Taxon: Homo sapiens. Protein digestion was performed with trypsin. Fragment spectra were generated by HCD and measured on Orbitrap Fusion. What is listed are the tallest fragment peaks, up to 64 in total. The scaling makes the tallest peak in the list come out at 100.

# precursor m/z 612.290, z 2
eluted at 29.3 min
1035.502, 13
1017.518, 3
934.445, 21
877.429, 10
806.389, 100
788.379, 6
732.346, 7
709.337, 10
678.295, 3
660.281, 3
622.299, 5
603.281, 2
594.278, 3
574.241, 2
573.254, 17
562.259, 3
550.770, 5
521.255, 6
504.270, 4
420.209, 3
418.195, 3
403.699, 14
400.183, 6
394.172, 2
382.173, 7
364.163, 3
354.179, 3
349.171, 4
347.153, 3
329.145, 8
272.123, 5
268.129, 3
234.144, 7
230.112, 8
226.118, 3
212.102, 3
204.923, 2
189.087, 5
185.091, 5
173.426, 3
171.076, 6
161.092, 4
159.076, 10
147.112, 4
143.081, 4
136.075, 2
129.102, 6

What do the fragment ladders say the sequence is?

The precursor at m/z 612.290, charge 2+, has a neutral mass of 1222.565 Da.

y series, C-terminal residue first, counted from water plus a proton (19.018):
y1 147.112: +128.094 = K
y2 234.144: +87.032 = S
y3 349.171: +115.027 = D
y4 420.209: +71.038 = A
y5 521.255: +101.046 = T
y6 622.299: +101.044 = T
y7 709.337: +87.038 = S
y8 806.389: +97.052 = P
y9 877.429: +71.040 = A
y10 934.445: +57.016 = G
y11 1035.502: +101.057 = T
Last y ion to whole peptide (MH+): 188.07 = perhaps G + M, or S + T (order unknown)

b ladder, starting at 1.007 for a proton, read from the N-terminus:
b2 189.087: +188.080 = perhaps G + M, or S + T (order unknown)
b4 347.153: +158.066 = perhaps A + S, or G + T (order unknown)
b5 418.195: +71.042 = A

Reading, N- to C-terminus: {188.080}TGAPSTTADSK (unresolved stretches are given as masses).

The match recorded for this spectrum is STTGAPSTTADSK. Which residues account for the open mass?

188.080: ST, 188.080 by calculation
The peptide's calculated mass is 1222.568 Da.

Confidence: 99%
Labelled peaks: {"y1-H2O": 129.102, "y1": 147.112, "internal TG": 159.076, "a2": 161.092, "b2-H2O": 171.076, "internal PS": 185.091, "b2": 189.087, "internal TGA-H2O": 212.102, "internal GAP": 226.118, "internal TGA": 230.112, "y2": 234.144, "b3-H2O": 272.123, "b4-H2O": 329.145, "b4": 347.153, "y3": 349.171, "b5-H2O": 400.183, "y8++": 403.699, "b5": 418.195, "y4": 420.209, "y5": 521.255, "internal PSTTAD": 573.254, "p-H2O++": 603.281, "y6": 622.299, "y7": 709.337, "y8-H2O": 788.379, "y8": 806.389, "y9": 877.429, "y10": 934.445, "y11": 1035.502}